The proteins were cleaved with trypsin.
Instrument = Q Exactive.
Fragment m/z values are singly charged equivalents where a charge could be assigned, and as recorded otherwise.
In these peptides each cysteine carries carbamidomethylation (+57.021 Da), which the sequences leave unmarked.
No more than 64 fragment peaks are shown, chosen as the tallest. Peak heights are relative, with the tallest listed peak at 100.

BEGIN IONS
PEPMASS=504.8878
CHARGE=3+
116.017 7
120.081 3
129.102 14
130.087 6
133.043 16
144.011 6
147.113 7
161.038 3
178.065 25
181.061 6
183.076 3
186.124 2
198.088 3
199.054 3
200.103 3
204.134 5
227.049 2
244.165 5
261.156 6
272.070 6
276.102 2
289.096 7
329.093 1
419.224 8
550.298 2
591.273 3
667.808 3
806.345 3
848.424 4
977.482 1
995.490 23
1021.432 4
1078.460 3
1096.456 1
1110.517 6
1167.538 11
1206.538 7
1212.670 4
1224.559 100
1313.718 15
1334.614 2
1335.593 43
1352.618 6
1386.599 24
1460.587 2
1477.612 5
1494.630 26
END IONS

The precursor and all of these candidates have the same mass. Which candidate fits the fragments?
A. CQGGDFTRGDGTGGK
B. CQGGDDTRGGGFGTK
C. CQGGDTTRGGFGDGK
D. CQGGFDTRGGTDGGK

(A)
Matched ions (b and y): 12 for A, 7 for B, 8 for C and 10 for D.

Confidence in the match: 99%
Labelled peaks:
120.08 → immonium F
129.10 → y1-18
130.09 → y1-17
133.04 → a1
147.11 → y1
186.12 → y2-18
204.13 → y2
261.16 → y3
272.07 → b2-17
289.10 → b2
329.09 → b3-17
419.22 → y5
591.27 → y7
667.81 → y14-18^2
848.42 → y9
977.48 → y10-18
995.49 → y10
1110.52 → y11
1167.54 → y12
1206.54 → y13-18
1224.56 → y13
1334.61 → y14-18
1335.59 → y14-17
1352.62 → y14